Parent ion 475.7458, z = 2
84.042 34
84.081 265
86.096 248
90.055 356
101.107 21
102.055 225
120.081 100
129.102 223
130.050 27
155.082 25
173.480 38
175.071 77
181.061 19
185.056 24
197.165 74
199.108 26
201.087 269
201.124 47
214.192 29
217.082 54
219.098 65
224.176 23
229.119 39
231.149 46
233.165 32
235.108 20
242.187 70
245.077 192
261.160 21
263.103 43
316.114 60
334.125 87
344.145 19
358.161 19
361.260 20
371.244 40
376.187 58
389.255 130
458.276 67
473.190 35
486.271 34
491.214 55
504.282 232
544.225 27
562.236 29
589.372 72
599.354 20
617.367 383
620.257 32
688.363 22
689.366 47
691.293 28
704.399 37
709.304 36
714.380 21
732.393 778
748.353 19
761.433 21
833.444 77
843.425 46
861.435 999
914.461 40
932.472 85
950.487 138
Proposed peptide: KIFDIDEA
Estimated confidence: 0.99
Runners-up: none
Modified residues: none; Formula: C43H67N9O15; Calculated monoisotopic mass: 949.4757 Da; Mass error: +1.5 ppm; Bonds covered: 6 of 7; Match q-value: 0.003; Protein: Eukaryotic translation initiation factor 2 subunit 2 (EIF2S2, P20042); Residues: 87-94; Species: Homo sapiens; Order not shown by the fragments: K1-I2
Interpreted peaks: 84.08 -> K-17 immonium; 86.10 -> L/I immonium; 90.06 -> y1; 101.11 -> a1; 102.06 -> E immonium; 120.08 -> F immonium; 201.09 -> y2-18; 201.12 -> int(DI-28); 214.19 -> a2; 217.08 -> int(DE-28); 219.10 -> y2; 224.18 -> b2-18; 229.12 -> int(DI); 233.17 -> int(IF-28); 235.11 -> int(FD-28); 242.19 -> b2; 245.08 -> int(DE); 261.16 -> int(IF); 263.10 -> int(FD); 316.11 -> y3-18; 334.13 -> y3; 344.15 -> int(DID); 358.16 -> int(IDE); 361.26 -> a3; 371.24 -> b3-18; 376.19 -> int(IFD); 389.26 -> b3; 473.19 -> int(DIDE); 486.27 -> b4-18; 491.21 -> int(FDID); 504.28 -> b4; 544.23 -> y5-18; 562.24 -> y5; 589.37 -> a5; 599.35 -> b5-18; 617.37 -> b5; 691.29 -> y6-18; 704.40 -> a6; 709.30 -> y6; 714.38 -> b6-18; 732.39 -> b6; 833.44 -> a7; 843.43 -> b7-18; 861.44 -> b7; 950.49 -> p

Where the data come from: The sample under study is from Homo sapiens. Sample details: run type: fraction series; strain: SK-N-MC expressing HLA-A*02:01; material: cells; health: Ewing sarcoma; treatment: untreated; extract: HLA class I peptides (bb7.2 immunoprecipitation); fraction: 10. No digest: the peptides were measured without adding a protease. The peptides were measured on Orbitrap Fusion.